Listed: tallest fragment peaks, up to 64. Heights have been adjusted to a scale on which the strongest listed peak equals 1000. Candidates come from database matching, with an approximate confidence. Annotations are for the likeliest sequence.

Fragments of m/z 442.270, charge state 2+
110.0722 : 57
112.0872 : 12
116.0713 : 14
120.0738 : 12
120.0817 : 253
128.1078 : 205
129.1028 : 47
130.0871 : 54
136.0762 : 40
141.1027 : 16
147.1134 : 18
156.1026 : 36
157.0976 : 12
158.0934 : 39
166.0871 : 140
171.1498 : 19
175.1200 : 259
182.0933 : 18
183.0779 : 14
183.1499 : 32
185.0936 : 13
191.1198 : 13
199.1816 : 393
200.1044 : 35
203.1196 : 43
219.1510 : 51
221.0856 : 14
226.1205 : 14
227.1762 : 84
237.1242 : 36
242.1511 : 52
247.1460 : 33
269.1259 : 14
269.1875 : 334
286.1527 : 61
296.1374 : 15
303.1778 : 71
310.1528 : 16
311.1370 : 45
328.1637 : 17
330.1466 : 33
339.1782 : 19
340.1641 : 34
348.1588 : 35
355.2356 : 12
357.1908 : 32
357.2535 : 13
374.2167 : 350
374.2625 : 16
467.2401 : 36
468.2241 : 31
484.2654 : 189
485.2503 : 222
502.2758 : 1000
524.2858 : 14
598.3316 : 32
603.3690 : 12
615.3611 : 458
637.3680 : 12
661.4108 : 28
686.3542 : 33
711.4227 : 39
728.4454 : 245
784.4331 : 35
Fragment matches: 175.12 y1 | 303.18 y2 | 374.22 y3 | 502.28 y4 | 615.36 y5 | 728.45 y6 | 156.10 b1 | 269.19 b2 | 158.09 y1-NH3 | 286.15 y2-NH3 | 357.19 y3-NH3 | 484.27 y4-H2O | 485.25 y4-NH3 | 598.33 y5-NH3 | 711.42 y6-NH3 | 128.11 a1 | 199.18 internal LI-CO | 200.10 internal QA | 227.18 internal LI | 242.15 internal IQ | 328.16 internal QAQ | 355.24 internal LIQ | 112.09 immonium R-NH3
Match: [Acetyl]-ILIQAQR
Confidence: 90%
Not ruled out: nothing close
Mods: acetylation on the N-terminus | Chemical formula: C39H70N12O11 | Calculated mass: 882.5287 Da | Intensity explained: 75% | Cleavages seen: 6 of 6

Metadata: Sample from Homo sapiens. The proteins had been digested by trypsin. The method of fragmentation was HCD.